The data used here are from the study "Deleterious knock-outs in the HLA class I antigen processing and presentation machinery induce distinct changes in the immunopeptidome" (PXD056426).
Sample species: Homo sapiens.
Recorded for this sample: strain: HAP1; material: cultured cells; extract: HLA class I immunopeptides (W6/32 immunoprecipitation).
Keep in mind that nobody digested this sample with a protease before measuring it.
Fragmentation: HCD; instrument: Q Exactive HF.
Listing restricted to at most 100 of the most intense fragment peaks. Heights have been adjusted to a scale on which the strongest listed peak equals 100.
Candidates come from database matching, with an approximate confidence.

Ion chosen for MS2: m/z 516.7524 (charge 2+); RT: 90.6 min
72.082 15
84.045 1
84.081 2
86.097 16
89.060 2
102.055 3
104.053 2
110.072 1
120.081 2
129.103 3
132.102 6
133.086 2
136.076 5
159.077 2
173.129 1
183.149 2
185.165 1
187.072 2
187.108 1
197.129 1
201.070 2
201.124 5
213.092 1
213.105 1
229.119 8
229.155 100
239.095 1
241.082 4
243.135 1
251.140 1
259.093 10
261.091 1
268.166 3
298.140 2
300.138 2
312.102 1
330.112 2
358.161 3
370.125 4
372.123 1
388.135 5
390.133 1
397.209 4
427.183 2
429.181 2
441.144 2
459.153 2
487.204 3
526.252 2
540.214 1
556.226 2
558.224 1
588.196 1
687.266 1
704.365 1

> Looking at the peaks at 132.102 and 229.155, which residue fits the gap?
Peak-to-peak difference 97.053; matches proline (P), residue mass 97.053.

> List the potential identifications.
1. VEEEMSVPL 0.99

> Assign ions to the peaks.
y1 132.102 | y2 229.155 | b2 229.119 | b3 358.161 | b4 487.204 | b6-H2O 687.266 | a2 201.124 | int(SV) 187.108 | int(VP) 197.129 | int(EE-H2O) 241.082 | int(EE) 259.093 | int(EM) 261.091 | int(EEE-H2O) 370.125 | int(EEM-H2O) 372.123 | int(EEE) 388.135 | int(EEM) 390.133 | imm(V) 72.082 | imm(E-H2O) 84.045 | imm(L/I) 86.097 | imm(E) 102.055 | imm(M) 104.053

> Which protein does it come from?
NADH dehydrogenase [ubiquinone] flavoprotein 1, mitochondrial (NDUFV1, P49821), residues 288 to 296.

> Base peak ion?
m/z 229.155 is labelled y2, which refers to the last 2 residues (PL), charge 1+.

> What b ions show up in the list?
b2, b3 and b4.

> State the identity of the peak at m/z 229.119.
For m/z 229.119, the assignment is b2: the first 2 residues (VE), charge 1+.